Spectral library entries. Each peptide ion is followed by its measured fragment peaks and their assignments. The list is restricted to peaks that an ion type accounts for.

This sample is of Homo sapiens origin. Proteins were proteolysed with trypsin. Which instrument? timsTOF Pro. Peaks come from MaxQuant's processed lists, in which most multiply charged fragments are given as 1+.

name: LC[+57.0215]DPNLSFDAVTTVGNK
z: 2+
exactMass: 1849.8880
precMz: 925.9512
ms2:
  274.121: 145  # b2
  318.172: 248  # y3
  325.185: 109  # internal-PNL
  327.126: 248  # internal-DPN
  389.149: 178  # b3
  417.246: 278  # y4
  440.212: 120  # internal-DPNL
  518.290: 180  # y5
  583.216: 272  # b5-NH3
  600.241: 102  # b5
  619.338: 400  # y6
  713.331: 999  # b6
  718.407: 236  # y7
  917.435: 393  # p-NH3++
  929.428: 149  # b8-H2O
  947.435: 117  # b8
  1051.552: 436  # y10
  1138.580: 523  # y11
  1251.663: 100  # y12
  1462.748: 687  # y14
Estimated probability: 99%

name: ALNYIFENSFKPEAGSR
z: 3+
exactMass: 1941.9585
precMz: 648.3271
ms2:
  299.170: 198  # b3
  390.207: 157  # y4
  489.755: 140  # y9++
  616.302: 848  # y6
  675.821: 98  # y12-H2O++
  744.404: 153  # y7
  822.910: 132  # y14++
  879.930: 234  # y15++
  978.498: 103  # y9
  1092.552: 102  # y10
  1203.576: 147  # y11-H2O
  1221.569: 106  # y11
  1368.658: 999  # y12
  1481.747: 494  # y13
Estimated probability: 99%

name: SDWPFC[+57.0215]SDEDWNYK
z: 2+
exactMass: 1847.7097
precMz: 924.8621
ms2:
  310.175: 81  # y2
  371.136: 58  # b3-H2O
  389.146: 103  # b3
  610.301: 167  # y4
  633.263: 50  # b5
  725.317: 100  # y5
  1056.429: 167  # y8
  1216.461: 99  # y9
  1460.578: 999  # y11
  1646.664: 641  # y12
Estimated probability: 99%

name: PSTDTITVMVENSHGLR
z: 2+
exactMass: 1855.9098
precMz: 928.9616
ms2:
  217.082: 126  # internal-TD
  401.165: 456  # b4
  465.258: 97  # y4-NH3
  482.283: 253  # y4
  484.203: 733  # b5-H2O
  502.217: 665  # b5
  569.318: 97  # y5
  587.304: 226  # a6
  615.293: 326  # b6
  666.331: 105  # y6-NH3
  683.358: 260  # y6
  698.331: 565  # b7-H2O
  716.353: 278  # b7
  787.418: 78  # a8
  797.402: 159  # b8-H2O
  812.398: 959  # y7
  815.412: 83  # b8
  827.925: 155  # y15-H2O++
  880.439: 109  # y16++
  911.470: 693  # y8
  919.948: 119  # p-H2O++
  946.467: 99  # b9
  1042.518: 734  # y9
  1141.590: 268  # y10
  1242.627: 999  # y11
  1355.721: 95  # y12
Estimated probability: 99%